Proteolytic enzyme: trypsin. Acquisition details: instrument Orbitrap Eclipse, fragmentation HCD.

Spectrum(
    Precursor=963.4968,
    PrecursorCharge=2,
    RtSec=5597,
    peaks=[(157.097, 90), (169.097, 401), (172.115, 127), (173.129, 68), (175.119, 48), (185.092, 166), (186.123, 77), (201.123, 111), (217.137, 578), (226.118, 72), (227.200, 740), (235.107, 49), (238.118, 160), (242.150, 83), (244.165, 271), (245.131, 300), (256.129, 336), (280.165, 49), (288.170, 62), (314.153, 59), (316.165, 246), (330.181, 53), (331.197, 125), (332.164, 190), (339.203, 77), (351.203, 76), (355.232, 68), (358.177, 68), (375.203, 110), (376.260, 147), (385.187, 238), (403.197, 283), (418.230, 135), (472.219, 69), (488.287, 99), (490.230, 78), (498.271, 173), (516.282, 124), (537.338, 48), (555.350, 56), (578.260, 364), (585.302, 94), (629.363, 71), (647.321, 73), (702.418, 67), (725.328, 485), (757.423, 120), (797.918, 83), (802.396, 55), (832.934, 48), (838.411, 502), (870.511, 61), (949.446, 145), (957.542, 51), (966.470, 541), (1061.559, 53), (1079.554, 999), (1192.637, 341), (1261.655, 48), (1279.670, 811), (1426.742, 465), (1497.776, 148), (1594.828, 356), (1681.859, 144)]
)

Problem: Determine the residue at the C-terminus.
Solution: Lysine (K)

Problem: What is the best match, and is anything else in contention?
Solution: MLSPAFSILQLFC[+57.0215]SSPK
How sure: almost certain, 99%

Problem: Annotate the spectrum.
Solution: 1079.554 y9; 1279.670 y11; 217.137 a2; 966.470 y8; 838.411 y7; 725.328 y6; 1426.742 y12; 169.097 int PA; 578.260 y5; 1594.828 y14; 1192.637 y10; 256.129 int SPA; 245.131 b2; 403.197 int SPAF; 244.165 y2; 316.165 int PAF; 332.164 b3; 185.092 int SP; 238.118 int SPA-18; 1497.776 y13; 949.446 y8-17; 1681.859 y15; 418.230 y4; 331.197 y3; 516.282 int PAFSI; 201.123 int LS; 157.097 int SP-28; 797.918 y14^2; 242.150 int LQ; 647.321 b6; 629.363 int PAFSIL; 173.129 int LS-28; 355.232 int ILQ; 314.153 b3-18; 235.107 int FS; 1261.655 y11-18

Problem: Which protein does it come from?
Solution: Coatomer subunit gamma (gammaCOP, Q8I0G5), residues 293 to 309 (not unique: other genes encoding it, 1).

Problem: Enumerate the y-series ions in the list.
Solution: y2, y3, y4, y5, y6, y7, y8, y9, y10, y11, y12, y13, y14 and y15.

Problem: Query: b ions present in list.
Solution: b2, b3 and b6.